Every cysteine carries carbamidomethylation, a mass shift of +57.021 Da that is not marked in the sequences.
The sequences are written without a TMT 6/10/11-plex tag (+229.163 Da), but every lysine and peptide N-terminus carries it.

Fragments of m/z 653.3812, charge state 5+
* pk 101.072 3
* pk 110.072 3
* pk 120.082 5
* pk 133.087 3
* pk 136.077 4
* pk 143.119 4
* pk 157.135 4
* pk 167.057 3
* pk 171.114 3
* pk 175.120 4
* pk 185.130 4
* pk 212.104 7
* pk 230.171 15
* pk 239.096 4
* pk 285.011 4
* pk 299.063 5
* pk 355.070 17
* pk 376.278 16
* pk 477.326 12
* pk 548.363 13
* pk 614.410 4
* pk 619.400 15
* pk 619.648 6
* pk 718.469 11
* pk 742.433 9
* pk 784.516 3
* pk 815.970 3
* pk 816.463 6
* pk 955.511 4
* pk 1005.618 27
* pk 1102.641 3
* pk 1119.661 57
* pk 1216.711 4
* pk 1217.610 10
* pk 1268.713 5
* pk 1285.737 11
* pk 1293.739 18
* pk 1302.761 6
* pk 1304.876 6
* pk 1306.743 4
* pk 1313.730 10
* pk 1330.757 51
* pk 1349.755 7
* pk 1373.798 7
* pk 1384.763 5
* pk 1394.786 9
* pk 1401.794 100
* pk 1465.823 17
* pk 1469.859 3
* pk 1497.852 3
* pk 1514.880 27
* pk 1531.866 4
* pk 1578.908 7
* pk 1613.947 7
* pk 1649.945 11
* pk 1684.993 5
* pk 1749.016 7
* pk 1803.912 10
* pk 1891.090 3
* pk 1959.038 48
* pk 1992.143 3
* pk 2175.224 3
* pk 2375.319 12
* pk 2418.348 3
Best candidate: none found
Measured neutral mass: 3261.870 Da

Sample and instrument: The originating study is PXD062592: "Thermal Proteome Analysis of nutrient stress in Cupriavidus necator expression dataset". The sample originates from Cupriavidus necator H16. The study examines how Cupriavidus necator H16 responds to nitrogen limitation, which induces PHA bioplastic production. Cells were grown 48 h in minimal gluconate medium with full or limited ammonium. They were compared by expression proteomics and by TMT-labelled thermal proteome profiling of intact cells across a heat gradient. Sample conditions: strain: H16; material: cells. Protein cleavage by trypsin. Measurements were performed with Q Exactive as the instrument. Peaks come from MaxQuant's processed lists, in which most multiply charged fragments are given as 1+.